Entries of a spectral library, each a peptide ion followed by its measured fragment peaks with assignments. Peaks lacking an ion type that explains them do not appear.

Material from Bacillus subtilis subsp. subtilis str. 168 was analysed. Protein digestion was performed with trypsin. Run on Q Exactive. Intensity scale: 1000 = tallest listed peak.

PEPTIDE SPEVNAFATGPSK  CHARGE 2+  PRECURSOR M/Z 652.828
102.055,185 immonium E
129.102,57 y1-H2O
130.086,74 y1-NH3
147.112,73 y1
157.097,656 a2
185.092,730 b2
199.107,182 internal-PE-CO
227.101,358 internal-PE
296.124,301 b3-H2O
314.134,1000 b3
326.170,181 internal-PEV
331.197,248 y3
377.180,60 internal-FATG
385.207,175 a4
388.220,427 y4
413.203,164 b4
489.267,319 y5
560.301,245 y6
707.372,213 y7
778.403,365 y8
892.452,786 y9
991.522,425 y10
1120.556,244 y11
Posterior probability: 99%